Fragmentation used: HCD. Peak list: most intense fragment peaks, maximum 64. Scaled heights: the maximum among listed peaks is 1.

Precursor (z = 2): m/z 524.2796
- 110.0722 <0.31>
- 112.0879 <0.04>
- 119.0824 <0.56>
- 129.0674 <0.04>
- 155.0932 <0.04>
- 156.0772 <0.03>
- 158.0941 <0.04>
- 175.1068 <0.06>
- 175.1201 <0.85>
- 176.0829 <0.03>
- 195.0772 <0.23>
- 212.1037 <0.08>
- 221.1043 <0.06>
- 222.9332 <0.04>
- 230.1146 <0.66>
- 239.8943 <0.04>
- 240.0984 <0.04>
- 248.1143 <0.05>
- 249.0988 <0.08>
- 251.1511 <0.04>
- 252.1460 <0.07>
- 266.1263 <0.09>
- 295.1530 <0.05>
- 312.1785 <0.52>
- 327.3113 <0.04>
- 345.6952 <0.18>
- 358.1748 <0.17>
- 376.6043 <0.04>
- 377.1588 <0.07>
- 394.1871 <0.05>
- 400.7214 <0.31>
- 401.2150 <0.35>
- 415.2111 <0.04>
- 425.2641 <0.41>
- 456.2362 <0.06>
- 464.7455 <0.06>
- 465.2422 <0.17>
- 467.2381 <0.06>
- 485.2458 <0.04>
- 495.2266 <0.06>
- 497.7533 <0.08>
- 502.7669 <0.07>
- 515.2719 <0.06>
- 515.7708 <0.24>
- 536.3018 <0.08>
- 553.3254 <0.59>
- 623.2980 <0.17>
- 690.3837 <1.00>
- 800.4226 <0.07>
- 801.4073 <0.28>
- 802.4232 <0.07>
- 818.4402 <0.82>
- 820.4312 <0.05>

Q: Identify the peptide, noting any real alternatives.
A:
  TQQHQIHR, probability 99%

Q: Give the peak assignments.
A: {"175.1201": "y1 +R", "312.1785": "y2 +H", "425.2641": "y3 +I", "553.3254": "y4 +Q", "690.3837": "y5 +H", "345.6952": "y5 2+", "818.4402": "y6 +Q", "230.1146": "b2 +TQ", "358.1748": "b3 +Q", "495.2266": "b4 +H", "623.2980": "b5 +Q", "158.0941": "y1-NH3", "295.1530": "y2-NH3", "536.3018": "y4-NH3", "801.4073": "y6-NH3", "401.2150": "y6-NH3 2+", "465.2422": "y7-NH3 2+", "212.1037": "b2-H2O", "467.2381": "a4", "515.2719": "prec-H2O 2+", "515.7708": "prec-NH3 2+", "251.1511": "internal IH", "266.1263": "internal QH", "394.1871": "internal QQH", "110.0722": "H immonium", "112.0879": "R-NH3 immonium"}

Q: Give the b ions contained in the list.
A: b2, b3, b4 and b5.

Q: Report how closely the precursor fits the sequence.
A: Theoretical m/z 524.2758; mass error +7.3 ppm.

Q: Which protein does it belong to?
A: Nuclear receptor coactivator 5 (NCOA5, Q9HCD5), residues 257 to 264.